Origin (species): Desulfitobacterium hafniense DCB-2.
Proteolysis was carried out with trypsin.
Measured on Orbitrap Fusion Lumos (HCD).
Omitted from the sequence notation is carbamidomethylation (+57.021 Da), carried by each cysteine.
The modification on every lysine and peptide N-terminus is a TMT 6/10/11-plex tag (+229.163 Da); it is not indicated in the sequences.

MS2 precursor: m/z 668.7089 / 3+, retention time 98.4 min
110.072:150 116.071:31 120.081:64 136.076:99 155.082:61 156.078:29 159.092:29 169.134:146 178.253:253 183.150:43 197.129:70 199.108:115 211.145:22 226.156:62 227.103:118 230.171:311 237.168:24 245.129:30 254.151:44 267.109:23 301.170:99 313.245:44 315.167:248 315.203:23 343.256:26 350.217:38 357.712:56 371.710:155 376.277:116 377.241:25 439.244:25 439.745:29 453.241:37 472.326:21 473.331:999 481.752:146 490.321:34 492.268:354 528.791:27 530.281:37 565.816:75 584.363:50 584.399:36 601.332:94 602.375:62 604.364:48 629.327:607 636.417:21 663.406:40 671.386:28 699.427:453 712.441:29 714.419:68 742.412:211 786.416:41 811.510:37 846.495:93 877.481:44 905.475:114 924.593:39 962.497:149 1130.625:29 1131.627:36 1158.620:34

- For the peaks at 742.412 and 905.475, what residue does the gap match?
  The step is 163.063; tyrosine (Y) has residue mass 163.063 and matches it.

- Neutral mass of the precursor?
  2003.105 Da, found by subtracting 1.00728 from the m/z and multiplying the difference by 3.

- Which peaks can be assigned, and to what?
  376.277 y1
473.331 y2
237.168 y2(2+)
602.375 y3
699.427 y4
350.217 y4(2+)
846.495 y5
377.241 b1
492.268 b2
629.327 b3
315.167 b3(2+)
742.412 b4
371.710 b4(2+)
905.475 b5
453.241 b5(2+)
962.497 b6
481.752 b6(2+)
530.281 b7(2+)
1158.620 b8
584.363 y3-18
601.332 a3
714.419 a4
877.481 a5
1130.625 a8
155.082 internal-GP
169.134 internal-PV-28
197.129 internal-PV
199.108 internal-PE-28
227.103 internal-PE
245.129 internal-FP
254.151 internal-GPV
110.072 immonium H
120.081 immonium F
136.076 immonium Y
230.171 cleaved tag
1131.627 a8 isotope

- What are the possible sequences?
  * FN[+0.9840]HLYGPVFPEPK (very strong)

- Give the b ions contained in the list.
  b1, b2, b3, b4, b5, b6, b7 and b8.

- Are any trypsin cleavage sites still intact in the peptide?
  Missed cleavages: none.

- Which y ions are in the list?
  y1, y2, y3, y4 and y5.